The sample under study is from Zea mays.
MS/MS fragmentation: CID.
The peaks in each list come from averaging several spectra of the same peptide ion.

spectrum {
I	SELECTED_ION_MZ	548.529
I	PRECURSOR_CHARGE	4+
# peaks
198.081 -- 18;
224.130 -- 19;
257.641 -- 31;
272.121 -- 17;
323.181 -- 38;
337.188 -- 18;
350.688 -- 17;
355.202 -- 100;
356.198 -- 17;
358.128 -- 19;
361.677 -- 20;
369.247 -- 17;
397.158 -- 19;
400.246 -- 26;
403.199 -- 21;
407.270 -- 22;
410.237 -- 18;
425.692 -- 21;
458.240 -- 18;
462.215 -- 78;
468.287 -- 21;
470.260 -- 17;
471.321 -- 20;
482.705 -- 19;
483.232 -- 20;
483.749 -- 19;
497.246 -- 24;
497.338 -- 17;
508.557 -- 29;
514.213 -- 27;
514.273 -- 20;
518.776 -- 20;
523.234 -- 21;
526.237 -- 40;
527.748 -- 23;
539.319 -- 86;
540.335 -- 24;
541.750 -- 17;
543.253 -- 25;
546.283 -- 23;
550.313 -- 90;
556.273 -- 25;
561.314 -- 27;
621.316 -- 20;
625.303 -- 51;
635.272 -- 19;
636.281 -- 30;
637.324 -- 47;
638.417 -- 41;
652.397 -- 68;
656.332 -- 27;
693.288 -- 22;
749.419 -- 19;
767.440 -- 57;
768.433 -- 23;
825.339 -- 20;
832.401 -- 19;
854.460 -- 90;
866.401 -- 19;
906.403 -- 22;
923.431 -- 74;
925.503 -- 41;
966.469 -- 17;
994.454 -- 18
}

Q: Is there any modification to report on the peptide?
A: Yes; oxidation on M2.

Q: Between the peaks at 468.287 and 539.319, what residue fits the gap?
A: Taking the difference yields 71.032, in agreement with alanine (A), residue mass 71.037.

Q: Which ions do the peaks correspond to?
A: 355.202 (y3 +HAK) | 468.287 (y4 +I) | 539.319 (y5 +A) | 652.397 (y6 +I) | 767.440 (y7 +D) | 854.460 (y8 +S) | 925.503 (y9 +A) | 497.246 (b4) | 625.303 (b5 +Q) | 361.677 (b6++ +P) | 866.401 (b8 +SG) | 923.431 (b9 +G) | 462.215 (b9++) | 994.454 (b10 +A) | 337.188 (y3-H2O) | 749.419 (y7-H2O) | 518.776 (y10-NH3++) | 906.403 (b9-NH3) | 966.469 (a10) | 526.237 (int M[+15.9949]IHQ) | 768.433 (y7 isotope)

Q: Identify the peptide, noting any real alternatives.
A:
#1 VM[+15.9949]IHQPSGGASGQASDIAIHAK - 99%